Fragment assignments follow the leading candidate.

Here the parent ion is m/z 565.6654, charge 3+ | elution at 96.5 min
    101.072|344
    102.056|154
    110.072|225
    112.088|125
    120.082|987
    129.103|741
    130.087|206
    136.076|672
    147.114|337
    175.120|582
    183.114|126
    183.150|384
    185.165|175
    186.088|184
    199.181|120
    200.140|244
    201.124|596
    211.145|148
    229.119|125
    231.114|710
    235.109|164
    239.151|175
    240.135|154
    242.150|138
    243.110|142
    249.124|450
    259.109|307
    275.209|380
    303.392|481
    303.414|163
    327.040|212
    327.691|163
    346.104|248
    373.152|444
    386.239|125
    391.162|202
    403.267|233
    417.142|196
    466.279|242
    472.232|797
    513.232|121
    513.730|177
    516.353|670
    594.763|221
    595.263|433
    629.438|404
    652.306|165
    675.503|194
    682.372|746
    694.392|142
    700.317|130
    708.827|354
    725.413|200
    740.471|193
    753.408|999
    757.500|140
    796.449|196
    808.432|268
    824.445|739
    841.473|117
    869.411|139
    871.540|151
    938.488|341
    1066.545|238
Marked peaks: 101.072: immonium Q; 112.088: immonium R-NH3; 120.082: immonium F; 129.103: y1-H2O; 130.087: y1-NH3; 147.114: y1; 183.150: int(PL-CO); 186.088: int(AN); 211.145: int(PL); 231.114: a2; 242.150: int(QL); 243.110: int(NQ); 259.109: b2; 275.209: y2; 386.239: y3-NH3; 403.267: y3; 472.232: b4; 516.353: y4; 629.438: y5; 682.372: b6; 725.413: a7; 740.471: y6-NH3; 753.408: b7; 757.500: y6; 796.449: a8; 824.445: b8; 871.540: y7; 938.488: b9; 1066.545: b10
Candidate sequences:
1) [-17.0265]-QFGRPLAANQLIQKK	very high
Modifications: cyclisation to pyroglutamate on the N-terminus
Monoisotopic mass: 1693.9628 Da
Error: +6.8 ppm
Share of listed intensity explained: 56%
Backbone bonds with an ion: 11 of 14
From protein: glutaryl-CoA dehydrogenase (ETF) (152078_at, Q9VMC6)
Position in protein: 304-318
Organism: Drosophila melanogaster
Precursor neutral mass: 1693.974 Da
Residues the ladder does not order: Q1-F2, G3-R4, P5-L6

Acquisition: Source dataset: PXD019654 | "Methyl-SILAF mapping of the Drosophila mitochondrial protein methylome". The sample was sourced from Drosophila melanogaster. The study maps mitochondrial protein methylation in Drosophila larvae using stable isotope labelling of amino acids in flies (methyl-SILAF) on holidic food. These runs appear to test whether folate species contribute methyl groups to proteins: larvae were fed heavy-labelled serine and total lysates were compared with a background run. Digest: trypsin. MS2 fragmentation method: HCD.